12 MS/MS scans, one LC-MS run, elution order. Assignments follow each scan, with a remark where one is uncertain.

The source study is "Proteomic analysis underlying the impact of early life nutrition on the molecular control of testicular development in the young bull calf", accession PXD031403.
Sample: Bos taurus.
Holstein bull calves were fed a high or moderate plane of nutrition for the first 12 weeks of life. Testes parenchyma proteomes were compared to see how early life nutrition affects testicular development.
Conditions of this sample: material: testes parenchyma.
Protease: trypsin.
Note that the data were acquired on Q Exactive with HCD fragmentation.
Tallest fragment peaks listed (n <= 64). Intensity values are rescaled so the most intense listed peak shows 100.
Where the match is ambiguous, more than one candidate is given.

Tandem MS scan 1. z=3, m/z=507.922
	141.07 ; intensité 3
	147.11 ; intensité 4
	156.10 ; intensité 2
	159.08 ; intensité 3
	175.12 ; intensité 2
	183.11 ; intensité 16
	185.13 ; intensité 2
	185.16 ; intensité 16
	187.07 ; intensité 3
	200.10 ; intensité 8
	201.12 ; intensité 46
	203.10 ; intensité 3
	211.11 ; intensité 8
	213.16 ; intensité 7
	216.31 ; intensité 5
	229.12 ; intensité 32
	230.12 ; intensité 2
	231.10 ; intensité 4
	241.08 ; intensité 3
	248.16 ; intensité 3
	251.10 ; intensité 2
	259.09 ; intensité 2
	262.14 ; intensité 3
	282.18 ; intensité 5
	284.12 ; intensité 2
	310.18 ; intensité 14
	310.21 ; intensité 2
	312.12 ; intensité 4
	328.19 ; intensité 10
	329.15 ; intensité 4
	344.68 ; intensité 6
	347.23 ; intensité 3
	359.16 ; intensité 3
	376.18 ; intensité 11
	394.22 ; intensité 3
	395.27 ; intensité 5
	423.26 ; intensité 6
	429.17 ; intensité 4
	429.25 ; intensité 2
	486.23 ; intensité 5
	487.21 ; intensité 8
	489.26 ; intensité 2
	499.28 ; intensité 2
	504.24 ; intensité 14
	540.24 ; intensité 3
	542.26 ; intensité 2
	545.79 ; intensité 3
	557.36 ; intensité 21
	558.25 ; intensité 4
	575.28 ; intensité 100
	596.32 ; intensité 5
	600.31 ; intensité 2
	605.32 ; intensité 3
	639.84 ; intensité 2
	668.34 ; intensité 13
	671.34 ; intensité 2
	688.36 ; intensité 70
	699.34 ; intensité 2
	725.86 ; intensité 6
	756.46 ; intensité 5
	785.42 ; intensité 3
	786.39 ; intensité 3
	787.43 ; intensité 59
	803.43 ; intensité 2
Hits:
* ADGSTITRN[+0.9840]VETTR (fairly confident)
Measured neutral mass: 1520.744 Da
Annotation: y12(2+) 668.34; y13(2+) 725.86; y10(2+) 596.32; y5 605.32; y9(2+) 545.79; b2 187.07; a2 159.08; y8(2+) 489.26; y11(2+) 639.84; y1 175.12

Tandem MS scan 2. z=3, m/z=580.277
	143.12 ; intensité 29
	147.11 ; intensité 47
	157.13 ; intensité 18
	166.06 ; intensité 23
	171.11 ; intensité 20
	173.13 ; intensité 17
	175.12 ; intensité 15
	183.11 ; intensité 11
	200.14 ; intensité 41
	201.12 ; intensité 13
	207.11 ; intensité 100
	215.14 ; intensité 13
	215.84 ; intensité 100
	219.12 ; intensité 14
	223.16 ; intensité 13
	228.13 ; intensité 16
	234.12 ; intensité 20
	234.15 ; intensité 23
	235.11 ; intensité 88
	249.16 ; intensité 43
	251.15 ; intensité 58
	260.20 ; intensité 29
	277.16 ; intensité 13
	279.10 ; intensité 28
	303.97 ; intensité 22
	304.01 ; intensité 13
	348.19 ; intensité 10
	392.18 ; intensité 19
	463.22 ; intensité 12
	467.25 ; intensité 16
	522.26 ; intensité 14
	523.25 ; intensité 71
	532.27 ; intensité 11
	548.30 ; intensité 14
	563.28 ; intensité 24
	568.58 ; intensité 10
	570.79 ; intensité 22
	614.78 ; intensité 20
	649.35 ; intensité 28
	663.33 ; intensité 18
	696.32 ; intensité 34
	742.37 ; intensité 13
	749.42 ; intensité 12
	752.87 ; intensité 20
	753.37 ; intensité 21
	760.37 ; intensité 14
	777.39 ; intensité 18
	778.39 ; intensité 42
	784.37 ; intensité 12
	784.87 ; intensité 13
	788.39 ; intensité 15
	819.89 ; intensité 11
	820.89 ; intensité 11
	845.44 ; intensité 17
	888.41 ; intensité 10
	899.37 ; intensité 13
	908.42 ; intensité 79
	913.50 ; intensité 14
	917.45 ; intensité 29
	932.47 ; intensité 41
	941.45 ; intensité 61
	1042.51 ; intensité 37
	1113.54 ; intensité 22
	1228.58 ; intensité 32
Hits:
* YALYDATYETK[+57.0215]ESK (leaning)
Measured neutral mass: 1737.809 Da
Annotation: a2 207.11; b2 235.11; y7 941.45; y1 147.11; y6 778.39; y8 1042.51; y11(2+) 696.32; y10 1228.58; y5 649.35; y2 234.15; y9 1113.54; y12(2+) 13C 753.37; y12(2+) 752.87; y10(2+) 614.78; internal LYD 392.18; y13(2+) 788.39; y4 548.30; internal ALYD 463.22; b3 348.19

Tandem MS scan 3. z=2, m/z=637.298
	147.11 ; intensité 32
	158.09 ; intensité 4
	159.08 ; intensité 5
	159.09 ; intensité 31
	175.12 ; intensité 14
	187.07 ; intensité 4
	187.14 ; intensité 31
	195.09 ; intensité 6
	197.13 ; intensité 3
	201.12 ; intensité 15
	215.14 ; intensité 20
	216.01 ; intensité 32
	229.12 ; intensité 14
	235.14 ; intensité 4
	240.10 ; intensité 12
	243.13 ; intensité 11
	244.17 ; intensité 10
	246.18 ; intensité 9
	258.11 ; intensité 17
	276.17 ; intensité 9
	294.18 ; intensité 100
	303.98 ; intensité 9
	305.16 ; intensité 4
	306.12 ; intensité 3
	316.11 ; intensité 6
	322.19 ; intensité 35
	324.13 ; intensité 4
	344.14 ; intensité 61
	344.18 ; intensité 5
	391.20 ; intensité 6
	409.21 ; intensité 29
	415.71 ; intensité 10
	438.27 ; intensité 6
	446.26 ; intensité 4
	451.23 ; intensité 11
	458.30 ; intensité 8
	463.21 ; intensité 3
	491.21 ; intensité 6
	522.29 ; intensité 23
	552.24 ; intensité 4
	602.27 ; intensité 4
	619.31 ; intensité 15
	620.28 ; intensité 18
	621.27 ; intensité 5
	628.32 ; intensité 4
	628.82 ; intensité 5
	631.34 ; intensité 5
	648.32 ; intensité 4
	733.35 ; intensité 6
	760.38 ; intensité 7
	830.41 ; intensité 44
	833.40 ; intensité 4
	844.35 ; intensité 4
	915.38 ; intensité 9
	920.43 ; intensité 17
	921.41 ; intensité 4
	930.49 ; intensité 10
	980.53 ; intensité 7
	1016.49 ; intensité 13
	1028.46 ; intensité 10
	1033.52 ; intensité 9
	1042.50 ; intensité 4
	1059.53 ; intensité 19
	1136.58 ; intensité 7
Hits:
* EQWPN[+0.9840]C[+57.0215]PTIK (fairly confident)
Measured neutral mass: 1272.581 Da
Annotation: y7 830.41; y1 147.11; Imm-W 159.09; b2 258.11; y8 1016.49; b2-H2O 240.10; y7(2+) 415.71; y4 458.30; y6 733.35

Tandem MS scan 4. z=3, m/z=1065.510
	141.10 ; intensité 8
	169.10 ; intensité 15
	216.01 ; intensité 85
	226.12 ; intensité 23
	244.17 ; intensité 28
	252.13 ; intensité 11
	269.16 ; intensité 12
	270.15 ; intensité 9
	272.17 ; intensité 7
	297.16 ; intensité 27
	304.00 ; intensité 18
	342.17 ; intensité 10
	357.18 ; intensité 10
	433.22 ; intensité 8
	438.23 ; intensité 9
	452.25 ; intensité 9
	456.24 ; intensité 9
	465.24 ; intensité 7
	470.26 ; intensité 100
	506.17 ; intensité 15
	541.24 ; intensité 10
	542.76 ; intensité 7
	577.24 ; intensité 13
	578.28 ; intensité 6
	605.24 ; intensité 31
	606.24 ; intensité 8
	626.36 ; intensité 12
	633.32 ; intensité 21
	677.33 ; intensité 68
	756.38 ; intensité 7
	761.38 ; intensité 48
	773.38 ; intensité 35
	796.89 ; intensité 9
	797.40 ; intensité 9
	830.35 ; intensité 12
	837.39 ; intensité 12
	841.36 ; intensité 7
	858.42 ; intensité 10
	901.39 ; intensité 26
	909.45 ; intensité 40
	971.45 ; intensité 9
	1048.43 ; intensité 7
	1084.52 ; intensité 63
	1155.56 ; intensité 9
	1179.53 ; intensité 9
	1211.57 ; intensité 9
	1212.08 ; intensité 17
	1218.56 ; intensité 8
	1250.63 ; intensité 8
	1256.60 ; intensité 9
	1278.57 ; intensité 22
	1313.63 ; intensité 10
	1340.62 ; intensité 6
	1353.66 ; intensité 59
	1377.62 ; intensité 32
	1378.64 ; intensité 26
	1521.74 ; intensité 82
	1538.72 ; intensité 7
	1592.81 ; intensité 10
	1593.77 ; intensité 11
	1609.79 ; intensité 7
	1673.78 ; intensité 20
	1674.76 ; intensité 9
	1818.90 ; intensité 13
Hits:
* IQDVGLM[+15.9949]PMGGM[+31.9898]VPGAAPAPTAPEAAEEDVPK (doubtful)
* IQDVGLM[+15.9949]PM[+31.9898]GGMVPGAAPAPTAPEAAEEDVPK (doubtful)
Measured neutral mass: 3193.508 Da
Annotation (best match): y15 1521.74; y13(2+) 677.33; y10 1084.52; y13 1353.66; y15(2+) 761.38; y19(2+) 909.45; b7 773.38; b13 1377.62; internal PMGGM[+31.9898]V 605.24; y2 244.17; internal PGAA 297.16; internal PGA 226.12; b12 1278.57; b17 1673.78; y25(2+) 13C 1212.08; internal AP 169.10; internal PMGGM[+31.9898] 506.17; internal APT-H2O 252.13; b13-CH4SO 1313.63; y16 1592.81; y8 858.42; b3 357.18; y12 1256.60; b4 456.24; b4-H2O 438.23; y11 1155.56; internal APT 270.15; y16(2+) 796.89; y25(2+) 1211.57; internal AP-CO 141.10; y10(2+) 542.76; internal PGAAPA 465.24; y11(2+) 578.28

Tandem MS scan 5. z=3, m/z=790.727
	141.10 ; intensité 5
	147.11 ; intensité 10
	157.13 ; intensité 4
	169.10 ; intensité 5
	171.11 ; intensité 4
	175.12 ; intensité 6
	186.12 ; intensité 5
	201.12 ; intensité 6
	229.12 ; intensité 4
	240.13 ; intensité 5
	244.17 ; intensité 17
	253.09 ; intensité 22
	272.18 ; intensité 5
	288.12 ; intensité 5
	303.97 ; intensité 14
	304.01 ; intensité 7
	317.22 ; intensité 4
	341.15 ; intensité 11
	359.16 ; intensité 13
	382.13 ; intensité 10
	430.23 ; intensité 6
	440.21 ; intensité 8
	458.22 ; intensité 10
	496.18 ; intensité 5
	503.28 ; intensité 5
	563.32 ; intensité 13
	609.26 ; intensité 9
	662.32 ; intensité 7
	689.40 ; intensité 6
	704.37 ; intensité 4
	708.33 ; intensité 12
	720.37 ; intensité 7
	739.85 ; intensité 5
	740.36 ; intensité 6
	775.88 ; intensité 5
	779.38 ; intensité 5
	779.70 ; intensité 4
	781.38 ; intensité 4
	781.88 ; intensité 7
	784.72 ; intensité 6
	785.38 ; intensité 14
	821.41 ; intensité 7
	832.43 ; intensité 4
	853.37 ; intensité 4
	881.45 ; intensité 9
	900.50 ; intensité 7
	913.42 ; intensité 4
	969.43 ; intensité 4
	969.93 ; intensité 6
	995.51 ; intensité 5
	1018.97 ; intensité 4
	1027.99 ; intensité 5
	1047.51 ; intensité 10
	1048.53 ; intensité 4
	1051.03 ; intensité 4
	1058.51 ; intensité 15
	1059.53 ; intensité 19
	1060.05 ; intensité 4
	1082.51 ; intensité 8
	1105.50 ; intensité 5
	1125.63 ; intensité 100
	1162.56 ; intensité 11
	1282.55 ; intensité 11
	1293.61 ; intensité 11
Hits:
* DHENIVIAK[+57.0215]MDSTANEVEAVK (leaning)
Measured neutral mass: 2369.159 Da
Annotation: b2 253.09; y19(2+) 1059.53; b6 708.33; y11 1162.56; y12 1293.61; b3 382.13; y1 147.11; b5 609.26; y16(2+) 881.45; b7 821.41; b11(2+) 662.32; precursor-H2O(3+) 784.72; y13(2+) 13C 740.36; y8(2+) 430.23; b4 496.18; y13(2+) 739.85; b16(2+) 913.42; b18-NH3(2+) 1018.97; y19-NH3(2+) 1051.03; y3 317.22

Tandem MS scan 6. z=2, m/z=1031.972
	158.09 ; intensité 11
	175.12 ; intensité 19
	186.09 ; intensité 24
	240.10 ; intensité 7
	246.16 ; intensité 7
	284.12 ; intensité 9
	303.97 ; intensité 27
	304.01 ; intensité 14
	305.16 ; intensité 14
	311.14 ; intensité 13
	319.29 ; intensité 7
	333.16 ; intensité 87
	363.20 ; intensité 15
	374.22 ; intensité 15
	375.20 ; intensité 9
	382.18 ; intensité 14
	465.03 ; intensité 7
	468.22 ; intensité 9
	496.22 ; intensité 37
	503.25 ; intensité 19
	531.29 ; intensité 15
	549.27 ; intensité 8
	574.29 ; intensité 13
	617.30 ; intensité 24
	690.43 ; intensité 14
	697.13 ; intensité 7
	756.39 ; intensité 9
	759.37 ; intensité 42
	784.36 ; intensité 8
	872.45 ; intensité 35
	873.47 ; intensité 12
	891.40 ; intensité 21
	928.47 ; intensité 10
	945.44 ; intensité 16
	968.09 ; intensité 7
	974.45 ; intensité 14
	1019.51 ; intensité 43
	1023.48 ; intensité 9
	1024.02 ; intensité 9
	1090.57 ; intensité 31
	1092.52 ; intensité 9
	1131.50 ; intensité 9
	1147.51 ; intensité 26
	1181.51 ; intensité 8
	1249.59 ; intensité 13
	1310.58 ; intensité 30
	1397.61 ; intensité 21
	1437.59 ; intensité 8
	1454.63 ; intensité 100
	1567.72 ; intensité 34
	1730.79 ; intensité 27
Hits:
* NAFYIGSYQQC[+57.0215]IN[+0.9840]EAQR (leaning)
* NAFYIGSYQ[+0.9840]QC[+57.0215]INEAQR (doubtful)
* NAFYIGSYQQ[+0.9840]C[+57.0215]INEAQR (doubtful)
Measured neutral mass: 2061.929 Da
Annotation (best match): y12 1454.63; b3 333.16; b4 496.22; y13 1567.72; y10 1310.58; y14 1730.79; y9 1147.51; b2 186.09; y11 1397.61; y7 891.40; y1 175.12; y4 503.25; y3 374.22; a3 305.16; internal AFY 382.18; internal FY 311.14; a2 158.09; a4 468.22; y12-NH3 1437.59; y13(2+) 784.36

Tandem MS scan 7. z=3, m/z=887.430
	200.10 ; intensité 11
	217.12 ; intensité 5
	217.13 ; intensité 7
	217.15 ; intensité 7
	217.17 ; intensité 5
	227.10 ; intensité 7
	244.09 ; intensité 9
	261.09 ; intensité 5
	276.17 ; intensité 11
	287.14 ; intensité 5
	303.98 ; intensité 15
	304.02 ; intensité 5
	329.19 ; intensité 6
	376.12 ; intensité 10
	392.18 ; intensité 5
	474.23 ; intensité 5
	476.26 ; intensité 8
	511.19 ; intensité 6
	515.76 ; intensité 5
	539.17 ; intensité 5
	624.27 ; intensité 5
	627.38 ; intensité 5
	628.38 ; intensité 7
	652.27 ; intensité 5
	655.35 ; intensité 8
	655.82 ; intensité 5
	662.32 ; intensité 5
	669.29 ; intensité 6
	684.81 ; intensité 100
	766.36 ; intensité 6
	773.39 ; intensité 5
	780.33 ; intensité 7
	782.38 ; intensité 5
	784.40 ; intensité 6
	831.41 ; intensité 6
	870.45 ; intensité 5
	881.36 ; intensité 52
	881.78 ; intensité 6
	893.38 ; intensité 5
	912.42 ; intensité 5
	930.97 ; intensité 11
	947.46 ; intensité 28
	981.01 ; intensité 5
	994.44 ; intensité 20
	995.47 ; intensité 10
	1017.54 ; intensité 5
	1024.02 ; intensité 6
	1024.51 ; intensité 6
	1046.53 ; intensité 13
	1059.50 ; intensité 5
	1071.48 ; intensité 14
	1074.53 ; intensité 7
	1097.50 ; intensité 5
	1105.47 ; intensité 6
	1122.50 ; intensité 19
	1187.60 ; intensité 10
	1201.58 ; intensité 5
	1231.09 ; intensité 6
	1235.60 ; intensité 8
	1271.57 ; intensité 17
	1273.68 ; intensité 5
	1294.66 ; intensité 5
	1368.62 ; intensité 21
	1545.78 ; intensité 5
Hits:
* QASPETSVSLN[+0.9840]GSQNLVYETEHLR (fairly confident)
Measured neutral mass: 2659.268 Da
Annotation: y7 947.46; y8 1046.53; b2 200.10; y16(2+) 930.97; y21(2+) 1187.60; y5 655.35; y19(2+) 1074.53; y6 784.40; y22(2+) 1231.09; y18(2+) 1024.02; y13 1545.78; b11-H2O 1097.50; b3 287.14; y13(2+) 773.39; y7(2+) 474.23; internal VYE 392.18; b8-H2O 782.38

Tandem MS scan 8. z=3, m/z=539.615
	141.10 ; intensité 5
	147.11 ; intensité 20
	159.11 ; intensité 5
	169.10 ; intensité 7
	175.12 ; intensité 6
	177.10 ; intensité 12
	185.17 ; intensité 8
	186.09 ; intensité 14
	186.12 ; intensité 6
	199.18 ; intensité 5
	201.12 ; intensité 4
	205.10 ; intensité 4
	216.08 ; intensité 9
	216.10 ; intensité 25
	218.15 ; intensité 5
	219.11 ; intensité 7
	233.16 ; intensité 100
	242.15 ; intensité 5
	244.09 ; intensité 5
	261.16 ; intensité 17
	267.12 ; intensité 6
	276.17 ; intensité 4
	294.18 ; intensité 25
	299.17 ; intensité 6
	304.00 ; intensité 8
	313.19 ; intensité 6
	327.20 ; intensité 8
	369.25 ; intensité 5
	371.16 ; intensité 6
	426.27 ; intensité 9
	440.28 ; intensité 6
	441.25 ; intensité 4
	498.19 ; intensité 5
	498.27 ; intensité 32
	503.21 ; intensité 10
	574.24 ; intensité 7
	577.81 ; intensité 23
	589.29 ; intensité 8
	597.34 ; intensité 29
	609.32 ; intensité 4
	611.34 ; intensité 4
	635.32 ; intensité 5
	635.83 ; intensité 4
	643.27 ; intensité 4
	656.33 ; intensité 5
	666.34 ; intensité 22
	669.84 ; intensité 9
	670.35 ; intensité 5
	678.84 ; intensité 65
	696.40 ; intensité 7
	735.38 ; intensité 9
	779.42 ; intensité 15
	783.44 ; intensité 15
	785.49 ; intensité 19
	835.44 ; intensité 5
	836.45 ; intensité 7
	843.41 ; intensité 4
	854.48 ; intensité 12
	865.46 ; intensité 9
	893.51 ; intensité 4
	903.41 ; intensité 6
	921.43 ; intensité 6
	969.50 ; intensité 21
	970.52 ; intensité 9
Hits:
* FISDK[+57.0215]DASVVGFFK (fairly confident)
Measured neutral mass: 1615.823 Da
Annotation: a2 233.16; y12(2+) 678.84; y4 498.27; y5 597.34; y2 294.18; y10(2+) 577.81; y9 969.50; y1 147.11; b2 261.16; y7 783.44; internal GF-CO 177.10; y8 854.48; internal SDK[+57.0215]D 503.21; y13(2+) 735.38; y12-H2O(2+) 669.84; y6 696.40; y8-H2O 836.45; b8 921.43; b8-H2O 903.41; y5(2+) 299.17; y11(2+) 635.32; y2-H2O 276.17; y3 441.25; internal GF 205.10; internal IS 201.12

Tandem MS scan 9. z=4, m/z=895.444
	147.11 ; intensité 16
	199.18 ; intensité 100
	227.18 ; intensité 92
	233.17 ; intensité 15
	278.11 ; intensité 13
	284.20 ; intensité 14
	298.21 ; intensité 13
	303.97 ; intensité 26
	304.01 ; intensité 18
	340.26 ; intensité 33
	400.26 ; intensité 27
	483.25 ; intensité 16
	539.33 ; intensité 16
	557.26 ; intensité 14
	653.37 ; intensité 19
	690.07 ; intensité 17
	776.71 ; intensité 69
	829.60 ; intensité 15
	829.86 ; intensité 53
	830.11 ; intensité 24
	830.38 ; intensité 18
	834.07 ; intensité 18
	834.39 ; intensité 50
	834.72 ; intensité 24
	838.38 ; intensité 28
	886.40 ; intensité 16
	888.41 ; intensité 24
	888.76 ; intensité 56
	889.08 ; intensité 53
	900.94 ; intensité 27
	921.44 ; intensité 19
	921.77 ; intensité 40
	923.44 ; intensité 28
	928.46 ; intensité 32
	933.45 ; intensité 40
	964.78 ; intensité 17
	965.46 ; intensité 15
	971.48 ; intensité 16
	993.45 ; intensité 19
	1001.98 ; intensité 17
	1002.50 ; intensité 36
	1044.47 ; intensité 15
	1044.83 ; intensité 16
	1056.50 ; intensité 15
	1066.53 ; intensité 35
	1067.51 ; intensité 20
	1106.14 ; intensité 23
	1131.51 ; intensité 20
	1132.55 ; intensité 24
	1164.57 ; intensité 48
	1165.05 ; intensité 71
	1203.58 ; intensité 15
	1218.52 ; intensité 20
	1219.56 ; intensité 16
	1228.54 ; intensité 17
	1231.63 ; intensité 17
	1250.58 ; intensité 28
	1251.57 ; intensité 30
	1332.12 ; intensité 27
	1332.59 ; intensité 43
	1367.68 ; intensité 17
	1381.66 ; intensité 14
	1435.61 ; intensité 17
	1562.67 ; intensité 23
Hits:
* LLLASTSEVYGDPEVHPQTEDYWGHVNPIGPR at M+2 (fairly confident)
Measured neutral mass: 3577.747 Da (M+2 peak)
Annotation: a2 199.18; b2 227.18; y20(3+) 776.71; y20(2+) 1164.57; y24(3+) 13C 921.77; y16(2+) 933.45; b3 340.26; y22(2+) 1250.58; y23(2+) 1332.12; y23(3+) 888.41; b21-H2O(2+) 1132.55; y24(3+) 921.44; y26(3+) 993.45; y6 653.37; y22(3+) 834.07; y17(2+) 1001.98; b12-H2O 1231.63; y5 539.33; y24(2+) 1381.66; internal LLA 298.21

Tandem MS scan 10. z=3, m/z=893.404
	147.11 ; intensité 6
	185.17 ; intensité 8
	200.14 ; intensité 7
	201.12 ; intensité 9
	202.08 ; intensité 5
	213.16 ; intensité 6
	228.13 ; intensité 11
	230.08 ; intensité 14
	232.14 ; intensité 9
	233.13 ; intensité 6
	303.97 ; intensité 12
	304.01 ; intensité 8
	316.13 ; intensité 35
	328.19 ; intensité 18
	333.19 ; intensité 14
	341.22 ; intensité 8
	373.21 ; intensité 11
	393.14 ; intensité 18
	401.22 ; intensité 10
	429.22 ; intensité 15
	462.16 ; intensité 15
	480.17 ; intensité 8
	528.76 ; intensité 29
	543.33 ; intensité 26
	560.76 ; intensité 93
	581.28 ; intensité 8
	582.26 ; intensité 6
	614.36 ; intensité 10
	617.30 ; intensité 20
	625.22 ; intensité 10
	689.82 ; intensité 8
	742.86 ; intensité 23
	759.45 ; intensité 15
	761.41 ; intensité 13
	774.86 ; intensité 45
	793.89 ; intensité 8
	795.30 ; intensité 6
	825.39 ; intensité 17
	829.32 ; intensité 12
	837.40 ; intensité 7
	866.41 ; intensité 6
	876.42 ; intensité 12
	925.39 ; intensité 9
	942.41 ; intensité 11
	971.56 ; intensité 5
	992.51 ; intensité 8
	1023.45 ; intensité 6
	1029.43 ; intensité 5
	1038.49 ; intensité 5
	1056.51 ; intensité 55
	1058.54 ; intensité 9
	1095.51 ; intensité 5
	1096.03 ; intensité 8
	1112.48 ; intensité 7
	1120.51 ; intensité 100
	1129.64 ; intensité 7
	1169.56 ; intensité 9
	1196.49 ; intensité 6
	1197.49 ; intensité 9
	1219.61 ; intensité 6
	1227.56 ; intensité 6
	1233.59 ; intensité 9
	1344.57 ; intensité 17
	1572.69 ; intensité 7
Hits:
* NDYSYWLSTPAM[+15.9949]IPMDM[+31.9898]APITGR (tentative)
* NDYSYWLSTPAM[+15.9949]IPM[+31.9898]DMAPITGR (doubtful)
* NDYSYWLSTP[+15.9949]AMIPM[+31.9898]DMAPITGR (doubtful)
Measured neutral mass: 2677.190 Da
Annotation (best match): y10 1120.51; y10(2+) 560.76; y14(2+) 774.86; internal PAM[+15.9949] 316.13; y5 543.33; y14-CH4SO(2+) 742.86; y11(2+) 617.30; b3 393.14; y15(2+) 825.39; b4-H2O 462.16; internal PAM[+15.9949]I 429.22; y3 333.19; b2 230.08; b6 829.32; b7 942.41; y6 614.36; b5-H2O 625.22; y11 1233.59; y2 232.14; internal LS 201.12; b4 480.17; b9-H2O 1112.48; y9 1023.45; b8 1029.43; a2 202.08

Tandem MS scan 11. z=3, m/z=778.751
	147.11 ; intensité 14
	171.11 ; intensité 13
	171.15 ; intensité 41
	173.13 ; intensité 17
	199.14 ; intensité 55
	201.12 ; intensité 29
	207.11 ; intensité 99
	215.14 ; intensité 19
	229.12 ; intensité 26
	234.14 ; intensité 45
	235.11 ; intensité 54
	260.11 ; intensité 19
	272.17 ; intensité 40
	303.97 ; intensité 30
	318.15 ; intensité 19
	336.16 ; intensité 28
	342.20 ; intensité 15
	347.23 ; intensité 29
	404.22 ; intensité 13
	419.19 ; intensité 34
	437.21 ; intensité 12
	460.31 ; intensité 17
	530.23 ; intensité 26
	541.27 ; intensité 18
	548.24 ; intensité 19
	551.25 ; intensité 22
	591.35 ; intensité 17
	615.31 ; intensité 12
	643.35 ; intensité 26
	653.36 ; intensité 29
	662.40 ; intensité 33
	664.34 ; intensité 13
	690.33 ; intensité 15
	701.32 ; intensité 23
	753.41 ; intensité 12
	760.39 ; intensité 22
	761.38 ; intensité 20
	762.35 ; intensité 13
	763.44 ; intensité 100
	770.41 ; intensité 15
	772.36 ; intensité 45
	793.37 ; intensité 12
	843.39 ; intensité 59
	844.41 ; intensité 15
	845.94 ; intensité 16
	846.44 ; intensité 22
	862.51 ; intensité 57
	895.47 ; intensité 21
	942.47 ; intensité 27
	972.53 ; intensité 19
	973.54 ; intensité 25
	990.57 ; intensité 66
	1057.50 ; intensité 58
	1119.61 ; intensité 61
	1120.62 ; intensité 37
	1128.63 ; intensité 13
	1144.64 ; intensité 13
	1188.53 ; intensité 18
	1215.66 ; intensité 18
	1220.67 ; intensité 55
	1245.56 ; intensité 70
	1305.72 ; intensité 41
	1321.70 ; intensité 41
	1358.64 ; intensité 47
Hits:
* GIMQLVGQAEPENVLLVHGEAK at M+2 (fairly confident)
Measured neutral mass: 2333.231 Da (M+2 peak)
Annotation: y12 1305.72; y12(2+) 653.36; y2-NH3 201.12; y16(2+) 13C 846.44; y17(2+) 895.47; y5 541.27; y16(2+) 845.94; y1 147.11; b2 171.11; y4 404.22; y14(2+) 753.41

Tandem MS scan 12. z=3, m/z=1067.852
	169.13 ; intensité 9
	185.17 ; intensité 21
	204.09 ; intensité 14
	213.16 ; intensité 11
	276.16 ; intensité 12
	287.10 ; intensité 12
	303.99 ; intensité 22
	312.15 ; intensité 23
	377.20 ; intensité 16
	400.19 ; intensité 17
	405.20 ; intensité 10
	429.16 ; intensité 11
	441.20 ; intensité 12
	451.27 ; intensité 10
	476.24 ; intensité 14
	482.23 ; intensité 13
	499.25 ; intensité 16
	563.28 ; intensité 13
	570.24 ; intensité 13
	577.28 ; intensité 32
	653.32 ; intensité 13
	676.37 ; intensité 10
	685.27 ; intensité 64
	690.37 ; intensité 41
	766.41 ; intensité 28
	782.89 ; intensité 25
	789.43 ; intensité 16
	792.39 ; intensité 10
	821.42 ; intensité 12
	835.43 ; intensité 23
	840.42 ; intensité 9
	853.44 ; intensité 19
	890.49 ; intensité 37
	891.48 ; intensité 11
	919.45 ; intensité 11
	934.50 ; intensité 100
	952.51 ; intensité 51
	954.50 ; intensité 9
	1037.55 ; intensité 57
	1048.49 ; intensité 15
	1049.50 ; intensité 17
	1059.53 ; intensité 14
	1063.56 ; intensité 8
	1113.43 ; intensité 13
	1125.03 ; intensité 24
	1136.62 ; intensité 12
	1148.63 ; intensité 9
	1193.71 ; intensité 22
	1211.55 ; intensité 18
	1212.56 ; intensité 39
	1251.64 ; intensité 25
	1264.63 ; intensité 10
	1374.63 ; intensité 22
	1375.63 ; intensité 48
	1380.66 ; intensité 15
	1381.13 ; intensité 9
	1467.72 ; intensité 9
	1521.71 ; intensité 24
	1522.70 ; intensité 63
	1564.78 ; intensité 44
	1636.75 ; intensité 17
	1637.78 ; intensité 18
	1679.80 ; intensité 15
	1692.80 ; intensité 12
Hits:
* ISHLSDLSVPVDEEDPSEDVFTVLTAEEK at M+1 (confident)
Measured neutral mass: 3200.534 Da (M+1 peak)
Annotation: b9-H2O 934.50; internal PVDEED 685.27; y9 1037.55; b9 952.51; y25(2+) 1375.63; y14 1564.78; y6 690.37; y8 890.49; y5 577.28; b7 766.41; y14(2+) 782.89; y11 1251.64; y20(2+) 1125.03; internal PVD 312.15; b8-H2O 835.43; internal VL-CO 185.17; b8 853.44; b15 1636.75; y7 789.43; y15 1679.80; y12 1380.66; y4 476.24; b6 653.32; internal PVDEE 570.24; y2 276.16; internal PVDE 441.20; y10 1136.62; internal EDPS 429.16; internal VL 213.16; b4 451.27; y3 405.20; y13 1467.72; y15(2+) 840.42; b11 1148.63